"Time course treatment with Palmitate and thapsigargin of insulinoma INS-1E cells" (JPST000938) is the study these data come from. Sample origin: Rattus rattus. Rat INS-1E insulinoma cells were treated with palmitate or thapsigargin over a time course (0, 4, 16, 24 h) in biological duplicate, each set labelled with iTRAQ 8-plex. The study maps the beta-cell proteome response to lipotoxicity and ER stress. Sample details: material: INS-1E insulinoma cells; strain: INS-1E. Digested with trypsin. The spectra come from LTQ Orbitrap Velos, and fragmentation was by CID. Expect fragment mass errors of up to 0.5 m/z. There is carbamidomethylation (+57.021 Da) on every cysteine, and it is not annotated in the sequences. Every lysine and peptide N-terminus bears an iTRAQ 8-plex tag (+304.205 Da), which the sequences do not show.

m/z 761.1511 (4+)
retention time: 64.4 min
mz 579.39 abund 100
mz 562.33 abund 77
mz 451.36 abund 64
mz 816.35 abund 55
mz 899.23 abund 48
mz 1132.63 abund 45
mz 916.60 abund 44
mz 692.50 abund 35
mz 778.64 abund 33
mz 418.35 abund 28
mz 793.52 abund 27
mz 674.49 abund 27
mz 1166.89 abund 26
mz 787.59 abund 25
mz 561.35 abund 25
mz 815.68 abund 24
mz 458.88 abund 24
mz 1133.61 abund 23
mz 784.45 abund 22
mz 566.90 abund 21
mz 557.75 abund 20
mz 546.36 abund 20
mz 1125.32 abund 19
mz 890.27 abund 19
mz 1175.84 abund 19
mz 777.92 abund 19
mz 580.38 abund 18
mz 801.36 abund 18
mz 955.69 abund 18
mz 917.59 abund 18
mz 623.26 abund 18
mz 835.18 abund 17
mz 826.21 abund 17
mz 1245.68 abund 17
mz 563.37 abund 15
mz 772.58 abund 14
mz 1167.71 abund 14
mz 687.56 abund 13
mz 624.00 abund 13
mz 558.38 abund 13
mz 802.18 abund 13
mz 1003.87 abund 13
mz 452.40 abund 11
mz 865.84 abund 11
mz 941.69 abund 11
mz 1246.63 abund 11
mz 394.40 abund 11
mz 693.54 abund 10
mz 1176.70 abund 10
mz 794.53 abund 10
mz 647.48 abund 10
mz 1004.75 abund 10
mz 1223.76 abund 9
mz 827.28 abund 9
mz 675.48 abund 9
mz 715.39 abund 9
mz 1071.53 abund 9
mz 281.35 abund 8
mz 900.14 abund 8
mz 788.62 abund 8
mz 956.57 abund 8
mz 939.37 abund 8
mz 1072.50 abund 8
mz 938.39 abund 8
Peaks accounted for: 451.36 [y1] | 579.39 [y2] | 692.50 [y3] | 793.52 [y4] | 835.18 [y11++] | 899.23 [y12++] | 955.69 [y13++] | 418.35 [b1] | 546.36 [b2] | 674.49 [b3] | 787.59 [b4] | 916.60 [b5] | 1132.63 [b7] | 1245.68 [b8] | 1125.32 [b16++] | 1175.84 [b17++ or y17-H2O++] | 452.40 [y1 M+1] | 580.38 [y2 M+1] | 693.54 [y3 M+1] | 788.62 [b4 M+1] | 794.53 [y4 M+1] | 917.59 [b5 M+1] | 1133.61 [b7 M+1] | 1246.63 [b8 M+1]
Top hit: IQQLESELQDLEM[+15.9949]ENQTLQK
ID confidence: 99%
Mods: oxidation on M13 | Calculated mass: 3040.5848 Da | Cleavages seen: 12 of 19 | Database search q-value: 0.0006 | Precursor neutral mass: 3040.575 Da